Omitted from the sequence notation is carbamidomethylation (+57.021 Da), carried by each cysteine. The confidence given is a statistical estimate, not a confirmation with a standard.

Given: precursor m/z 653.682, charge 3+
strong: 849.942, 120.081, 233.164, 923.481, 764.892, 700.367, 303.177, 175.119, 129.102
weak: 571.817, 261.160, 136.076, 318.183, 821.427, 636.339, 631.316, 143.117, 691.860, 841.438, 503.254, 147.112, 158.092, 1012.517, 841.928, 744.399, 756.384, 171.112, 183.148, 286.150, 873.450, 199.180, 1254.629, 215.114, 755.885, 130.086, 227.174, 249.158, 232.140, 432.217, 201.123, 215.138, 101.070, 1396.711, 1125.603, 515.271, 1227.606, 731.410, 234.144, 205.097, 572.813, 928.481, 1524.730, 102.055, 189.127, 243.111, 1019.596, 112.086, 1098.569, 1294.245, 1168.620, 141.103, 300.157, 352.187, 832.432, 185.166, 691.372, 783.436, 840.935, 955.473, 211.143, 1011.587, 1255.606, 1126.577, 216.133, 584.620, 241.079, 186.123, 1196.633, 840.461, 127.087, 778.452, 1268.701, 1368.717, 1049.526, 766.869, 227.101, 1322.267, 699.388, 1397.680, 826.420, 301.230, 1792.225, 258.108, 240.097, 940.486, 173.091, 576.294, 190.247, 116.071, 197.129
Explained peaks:
- y(1), 175.119
- y(2), 232.140
- y(3), 303.177
- y(4), 432.217
- y(5), 503.254
- y(6), 631.316
- y(7), 744.399
- y(8), 873.450
- y(9)^2, 515.271
- y(10)^2, 571.817
- y(11)^2, 636.339
- y(12)^2, 700.367
- y(13)^2, 764.892
- y(14)^2, 821.427
- y(15)^2, 849.942
- y(16)^2, 923.481
- b(2), 261.160
- b(3), 318.183
- y(1)-17, 158.092
- y(2)-17, 215.114
- y(3)-17, 286.150
- y(9)-17, 1012.517
- y(10)-17, 1125.603
- y(11)-17, 1254.629
- y(12)-17^2, 691.860
- y(13)-17^2, 756.384
- y(15)-18^2, 840.935
- y(15)-17^2, 841.438
- a(2), 233.164
- int(GL-28), 143.117
- int(GL), 171.112
- int(FG), 205.097
- int(EQ-18), 240.097
- int(EQ), 258.108
- int(GLE), 300.157
- imm(Q), 101.070
- imm(E), 102.055
- imm(R-17), 112.086
- imm(F), 120.081
Ranking:
1. LFGLEQEIRELQAEAGR [0.99]
Molecular formula: C85H139N25O28 | Explained intensity: 70% | Precursor neutral mass: 1958.024 Da

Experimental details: Peptide fragmentation: HCD. No biological sample was used; the peptides were synthesised.